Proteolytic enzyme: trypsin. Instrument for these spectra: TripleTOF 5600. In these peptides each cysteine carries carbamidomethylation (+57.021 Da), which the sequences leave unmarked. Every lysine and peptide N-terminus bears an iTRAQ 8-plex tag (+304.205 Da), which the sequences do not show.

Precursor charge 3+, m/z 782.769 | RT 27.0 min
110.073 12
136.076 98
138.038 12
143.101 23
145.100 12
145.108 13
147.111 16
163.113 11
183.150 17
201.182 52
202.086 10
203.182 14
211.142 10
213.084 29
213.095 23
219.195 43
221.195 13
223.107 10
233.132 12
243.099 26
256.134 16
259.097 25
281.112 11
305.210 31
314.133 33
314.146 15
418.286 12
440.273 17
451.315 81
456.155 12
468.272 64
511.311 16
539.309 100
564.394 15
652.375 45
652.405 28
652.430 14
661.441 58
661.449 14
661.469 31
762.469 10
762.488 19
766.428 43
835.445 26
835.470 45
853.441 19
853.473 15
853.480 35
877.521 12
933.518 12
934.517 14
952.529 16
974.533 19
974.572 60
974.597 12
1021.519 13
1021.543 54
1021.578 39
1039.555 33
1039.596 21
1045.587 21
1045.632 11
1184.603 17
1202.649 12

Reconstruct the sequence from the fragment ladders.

The neutral mass calculated from the precursor m/z 782.769 and charge 3+ is 2345.285 Da.

y series read C-terminus first; origin at water plus a proton (19.018):
y1 451.315: +432.297 = K(+304.21)
y2 564.394: +113.079 = L/I
y3 661.449: +97.055 = P
y4 762.488: +101.039 = T
y5 877.521: +115.033 = D
y6 974.572: +97.051 = P
What is left from the last y ion to MH+: 1371.72 = an unassigned stretch

b ladder as read from the N-terminus, with a proton (1.007) as the base:
b1 468.272: +467.265 = Y with the terminal +304.21
b2 539.309: +71.037 = A
b3 652.405: +113.096 = L/I
b4 766.428: +114.023 = N
b5 853.473: +87.045 = S
b6 952.529: +99.056 = V
b7 1039.555: +87.026 = S

Given the precursor mass, the b ion at 1039.555 and the y ion at 974.572 break bonds that are 333.17 apart: an unassigned stretch

So far the sequence reads YALNSVS<333.17>PDTPLK, with masses in place of the unread parts. Read L as L or I.

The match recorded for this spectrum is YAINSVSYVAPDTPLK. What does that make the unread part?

YVA weighs 333.169, for the gap of 333.17.
The peptide's calculated mass is 2345.309 Da.

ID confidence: 99%
Annotation: 136.076 imm. Y | 211.142 PL internal | 213.084 PD internal | 305.210 tag ion | 314.133 PDT internal | 440.273 a1 | 451.315 y1 | 468.272 b1 | 511.311 a2 | 539.309 b2 | 564.394 y2 | 652.405 b3 | 661.449 y3 | 762.488 y4 | 766.428 b4 | 835.470 b5-H2O | 853.473 b5 | 877.521 y5 | 934.517 b6-H2O | 952.529 b6 | 974.572 y6 | 1021.578 b7-H2O | 1039.555 b7 | 1045.632 y7 | 1184.603 b8-H2O | 1202.649 b8